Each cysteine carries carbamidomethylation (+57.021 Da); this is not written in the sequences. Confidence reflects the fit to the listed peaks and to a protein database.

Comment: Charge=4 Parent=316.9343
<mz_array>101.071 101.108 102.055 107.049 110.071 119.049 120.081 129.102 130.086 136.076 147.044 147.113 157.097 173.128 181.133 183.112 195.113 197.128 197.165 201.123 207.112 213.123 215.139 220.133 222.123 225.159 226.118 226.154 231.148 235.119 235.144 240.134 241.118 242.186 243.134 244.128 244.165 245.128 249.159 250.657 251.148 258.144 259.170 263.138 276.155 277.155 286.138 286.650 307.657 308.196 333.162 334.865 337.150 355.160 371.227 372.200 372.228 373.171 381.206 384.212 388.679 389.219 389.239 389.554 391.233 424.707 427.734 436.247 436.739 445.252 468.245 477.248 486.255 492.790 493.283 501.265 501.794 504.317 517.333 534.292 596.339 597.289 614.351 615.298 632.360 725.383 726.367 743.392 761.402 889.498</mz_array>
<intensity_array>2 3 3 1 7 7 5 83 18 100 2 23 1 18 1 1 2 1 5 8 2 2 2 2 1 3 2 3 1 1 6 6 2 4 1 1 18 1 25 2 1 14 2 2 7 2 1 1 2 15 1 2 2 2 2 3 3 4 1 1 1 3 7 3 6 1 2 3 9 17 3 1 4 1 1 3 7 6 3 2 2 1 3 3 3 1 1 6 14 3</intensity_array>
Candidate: VYIKEDKLEK, probability 0.99
PTMs: none | Monoisotopic mass: 1263.7075 Da | Precursor mass error: +0.5 ppm | Share of listed intensity explained: 73% | Bond coverage: 9 of 9 | Observed mass: 1263.708 Da | Order not shown by the fragments: none
Assignments: y1 = 147.113, y2 = 276.155, y3 = 389.239, y4 = 517.333, y4++ = 259.170, y5 = 632.360, y6 = 761.402, y6++ = 381.206, y7 = 889.498, y7++ = 445.252, y8++ = 501.794, y8+++ = 334.865, y9+++ = 389.219, b2 = 263.138, b4 = 504.317, y1-H2O = 129.102, y1-NH3 = 130.086, y2-H2O = 258.144, y3-H2O = 371.227, y4-NH3++ = 250.657, y5-H2O = 614.351, y6-H2O = 743.392, y6-H2O++ = 372.200, y7-H2O++ = 436.247, y7-NH3++ = 436.739, y8-H2O++ = 492.790, y8-NH3++ = 493.283, b2-H2O = 245.128, a2 = 235.144, int. LE-CO = 215.139, int. IK = 242.186, int. LE = 243.134, int. DK = 244.128, int. YI-CO = 249.159, int. YI = 277.155, int. KED-H2O = 355.160, int. KED = 373.171, int. IKED = 486.255, int. KEDK = 501.265, int. YIKE = 534.292, imm. K = 101.108, imm. E = 102.055, imm. Y = 136.076, y9+++ isotope = 389.554

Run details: The specimen is from Homo sapiens. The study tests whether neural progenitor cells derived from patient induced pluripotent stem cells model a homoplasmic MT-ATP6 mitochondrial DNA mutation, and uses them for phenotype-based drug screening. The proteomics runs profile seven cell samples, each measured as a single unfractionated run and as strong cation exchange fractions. Sample details: method: strong cation exchange fractionation; extract: strong cation exchange peptide fraction; fraction: SCX fraction X. Acquired with HCD fragmentation.